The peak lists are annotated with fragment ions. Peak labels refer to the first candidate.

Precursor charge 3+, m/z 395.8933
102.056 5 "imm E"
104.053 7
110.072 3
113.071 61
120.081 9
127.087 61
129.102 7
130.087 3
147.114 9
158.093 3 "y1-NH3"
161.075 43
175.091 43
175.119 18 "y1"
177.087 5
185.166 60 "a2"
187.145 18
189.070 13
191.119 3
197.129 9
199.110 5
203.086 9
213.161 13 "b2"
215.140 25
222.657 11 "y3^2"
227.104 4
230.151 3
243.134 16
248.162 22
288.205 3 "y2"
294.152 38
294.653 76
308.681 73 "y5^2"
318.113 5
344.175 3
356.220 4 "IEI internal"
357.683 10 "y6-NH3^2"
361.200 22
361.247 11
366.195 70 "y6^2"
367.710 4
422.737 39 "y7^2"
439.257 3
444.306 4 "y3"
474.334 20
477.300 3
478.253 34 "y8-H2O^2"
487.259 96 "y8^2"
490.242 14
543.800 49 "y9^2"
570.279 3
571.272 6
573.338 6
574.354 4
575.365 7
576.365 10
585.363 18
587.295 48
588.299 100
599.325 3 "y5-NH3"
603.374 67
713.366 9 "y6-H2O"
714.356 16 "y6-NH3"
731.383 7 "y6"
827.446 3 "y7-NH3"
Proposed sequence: VIEIN(+0.98)GDRIR
Estimated confidence: confident
Modifications: deamidation on N5 | Chemical formula: C50H88N16O17 | Calculated monoisotopic mass: 1184.6513 Da | Precursor mass error: +5.7 ppm | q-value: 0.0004 | Residues the ladder does not order: G6-D7

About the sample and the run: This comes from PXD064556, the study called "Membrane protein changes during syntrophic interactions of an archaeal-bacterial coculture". Organisms in this study: Nitratidesulfovibrio vulgaris str. Hildenborough and Methanococcus maripaludis S2. Proteolysis: trypsin. Fragment spectra were generated by HCD and measured on Orbitrap Exploris 480.